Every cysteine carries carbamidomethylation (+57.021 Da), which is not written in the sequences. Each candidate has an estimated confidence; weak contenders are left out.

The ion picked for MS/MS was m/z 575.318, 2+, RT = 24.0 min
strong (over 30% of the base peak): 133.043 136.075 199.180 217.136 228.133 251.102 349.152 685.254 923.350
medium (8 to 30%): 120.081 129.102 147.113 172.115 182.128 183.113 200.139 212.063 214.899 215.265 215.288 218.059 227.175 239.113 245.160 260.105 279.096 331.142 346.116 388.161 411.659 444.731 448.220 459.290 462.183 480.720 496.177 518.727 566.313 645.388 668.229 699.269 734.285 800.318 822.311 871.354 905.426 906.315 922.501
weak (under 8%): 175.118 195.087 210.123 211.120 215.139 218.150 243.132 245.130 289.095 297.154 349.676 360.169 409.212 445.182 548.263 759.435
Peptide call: QVYNSVGALAK (prob. 0.90)
Mods: none; Bond coverage: 6 of 10; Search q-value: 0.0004; Cleavage: one end was not made by the enzyme; Stretches of unproven order: Q1-V2, S5-V6, G7-L9
Annotation:
mz,ion
129.102,y1-H2O+
136.075,imm(Y)
147.113,y1+
200.139,a2+
210.123,b2-H2O+
218.150,y2+
228.133,b2+
459.290,y5+
566.313,prec-H2O++
645.388,y7+
759.435,y8+
922.501,y9+

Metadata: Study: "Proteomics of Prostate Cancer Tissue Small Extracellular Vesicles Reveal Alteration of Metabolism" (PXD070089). Sample source (organism): Mus musculus. Recorded for this sample: material: prostate tissue small extracellular vesicles; extract: ultracentrifugation with iodixanol density cushion. The digestion used trypsin. Fragment spectra were generated by HCD and measured on Q Exactive HF.